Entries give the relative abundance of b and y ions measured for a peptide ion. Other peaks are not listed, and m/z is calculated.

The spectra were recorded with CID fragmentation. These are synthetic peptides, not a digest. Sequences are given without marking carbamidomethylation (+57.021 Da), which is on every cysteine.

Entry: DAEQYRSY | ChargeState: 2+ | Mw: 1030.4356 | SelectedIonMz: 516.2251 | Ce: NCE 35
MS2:
[182.0812, 450] = y1
[187.0713, 310] = b2
[269.1132, 519] = y2
[316.1139, 380] = b3
[358.6718, 40] = y5²⁺
[382.1721, 30] = b6²⁺
[423.1931, 440] = y6²⁺
[425.2143, 919] = y3
[444.1725, 310] = b4
[458.7116, 90] = y7²⁺
[588.2776, 999] = y4
[607.2358, 300] = b5
[716.3362, 789] = y5
[763.3369, 699] = b6
[845.3788, 330] = y6
[850.3690, 519] = b7

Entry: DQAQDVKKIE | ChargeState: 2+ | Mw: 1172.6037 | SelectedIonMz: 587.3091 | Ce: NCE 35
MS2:
[244.0928, 260] = b2
[261.1445, 120] = y2
[315.1299, 120] = b3
[389.2395, 190] = y3
[430.2478, 40] = y7²⁺
[443.1885, 60] = b4
[457.2405, 100] = b8²⁺
[465.7664, 330] = y8²⁺
[513.7825, 999] = b9²⁺
[517.3344, 180] = y4
[529.7957, 959] = y9²⁺
[558.2155, 120] = b5
[616.4028, 160] = y5
[657.2839, 140] = b6
[731.4298, 200] = y6
[785.3788, 30] = b7
[859.4883, 100] = y7
[913.4738, 310] = b8
[930.5255, 240] = y8
[1026.5579, 30] = b9

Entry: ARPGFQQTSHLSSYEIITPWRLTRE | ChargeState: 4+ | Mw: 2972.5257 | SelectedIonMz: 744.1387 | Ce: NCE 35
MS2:
[228.1455, 20] = b2
[393.2063, 10] = b7²⁺
[443.7301, 30] = b8²⁺
[479.2669, 30] = y7²⁺
[487.2462, 10] = b9²⁺
[518.2933, 20] = y4
[520.9233, 20] = b14³⁺
[529.2881, 40] = b5
[555.7756, 180] = b10²⁺
[586.3328, 20] = y9²⁺
[612.3176, 180] = b11²⁺
[642.8748, 210] = y10²⁺
[655.8336, 70] = b12²⁺
[657.3467, 60] = b6
[667.6899, 100] = y16³⁺
[673.0095, 20] = b18³⁺
[674.3944, 20] = y5
[696.7006, 60] = y17³⁺
[699.3497, 50] = b13²⁺
[707.3961, 200] = y11²⁺
[730.3832, 30] = y18³⁺
[767.3868, 40] = b20³⁺
[773.0693, 20] = y19³⁺
[780.8813, 30] = b14²⁺
[785.4053, 40] = b7
[788.9277, 130] = y12²⁺
[815.7556, 20] = y20³⁺
[819.4205, 20] = b21³⁺
[832.4437, 260] = y13²⁺
[845.4026, 160] = b15²⁺
[860.4737, 20] = y6
[864.7784, 30] = y21³⁺
[875.9598, 999] = y14²⁺
[883.7855, 20] = y22³⁺
[886.4530, 50] = b8
[901.9446, 70] = b16²⁺
[916.1364, 220] = y23³⁺
[932.5018, 589] = y15²⁺
[942.8315, 40] = b24³⁺
[957.5265, 20] = y7
[958.4867, 40] = b17²⁺
[968.1701, 10] = y24³⁺
[973.4850, 100] = b9
[1001.0312, 180] = y16²⁺
[1009.0105, 10] = b18²⁺
[1044.5472, 120] = y17²⁺
[1058.5741, 20] = y8
[1095.0712, 70] = y18²⁺
[1110.5439, 20] = b10
[1159.1003, 20] = y19²⁺

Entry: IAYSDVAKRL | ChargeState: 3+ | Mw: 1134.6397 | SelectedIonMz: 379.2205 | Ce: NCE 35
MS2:
[185.1284, 100] = b2
[293.7054, 20] = y5²⁺
[394.7349, 20] = y7²⁺
[476.2665, 999] = y8²⁺
[511.7851, 519] = y9²⁺

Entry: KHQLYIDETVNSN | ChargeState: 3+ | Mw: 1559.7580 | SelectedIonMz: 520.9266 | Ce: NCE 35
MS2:
[220.0928, 49] = y2
[334.1357, 49] = y3
[335.6872, 65] = b5²⁺
[392.2292, 164] = b6²⁺
[449.7427, 115] = b7²⁺
[507.3038, 33] = b4
[514.2640, 311] = b8²⁺
[564.7878, 246] = b9²⁺
[614.3220, 655] = b10²⁺
[663.2944, 33] = y6
[670.3671, 33] = b5
[671.3435, 770] = b11²⁺
[714.8595, 999] = b12²⁺
[716.8388, 33] = y12²⁺